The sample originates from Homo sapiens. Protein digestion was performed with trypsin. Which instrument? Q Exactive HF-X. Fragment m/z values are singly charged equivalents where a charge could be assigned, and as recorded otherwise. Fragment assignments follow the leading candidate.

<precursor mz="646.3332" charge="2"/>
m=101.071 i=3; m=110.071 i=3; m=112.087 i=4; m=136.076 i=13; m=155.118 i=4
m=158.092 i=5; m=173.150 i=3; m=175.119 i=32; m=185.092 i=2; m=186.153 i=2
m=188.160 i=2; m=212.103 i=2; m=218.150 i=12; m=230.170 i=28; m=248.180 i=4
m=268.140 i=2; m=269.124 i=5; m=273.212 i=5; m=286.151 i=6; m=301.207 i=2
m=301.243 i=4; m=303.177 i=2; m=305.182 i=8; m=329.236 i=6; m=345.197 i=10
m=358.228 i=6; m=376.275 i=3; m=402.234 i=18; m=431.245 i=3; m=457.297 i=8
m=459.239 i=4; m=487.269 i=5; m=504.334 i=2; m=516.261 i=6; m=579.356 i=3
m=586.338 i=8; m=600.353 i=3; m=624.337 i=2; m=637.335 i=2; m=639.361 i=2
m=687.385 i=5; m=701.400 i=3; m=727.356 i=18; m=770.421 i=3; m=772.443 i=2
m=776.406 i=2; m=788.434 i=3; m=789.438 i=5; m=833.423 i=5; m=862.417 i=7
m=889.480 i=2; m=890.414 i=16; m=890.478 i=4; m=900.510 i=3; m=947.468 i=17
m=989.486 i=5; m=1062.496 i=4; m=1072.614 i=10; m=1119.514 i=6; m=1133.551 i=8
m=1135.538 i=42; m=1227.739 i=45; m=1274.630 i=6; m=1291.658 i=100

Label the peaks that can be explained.
y1	175.119
y2	303.177
y6	776.406
y7	833.423
y8	947.468
b1	345.197
b2	459.239
b3	516.261
b5	727.356
b6	890.414
b7	989.486
y1-NH3	158.092
y2-NH3	286.151
a2	431.245
prec	1291.658
internal NGP	269.124
imm. Q	101.071
imm. R-NH3	112.087
imm. Y	136.076
intact tag	230.170

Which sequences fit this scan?
[+229.1629]-DNGPNYVQR
Est. probability: 99%
Alternatives: n/a

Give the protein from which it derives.
Diamine oxidase [copper-containing] (AOC1, P19801), residues 720 to 728.

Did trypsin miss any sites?
Missed cleavages: none.

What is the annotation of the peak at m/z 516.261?
That's b3 at m/z 516.261, in other words the first 3 residues (DNG), charge 1+.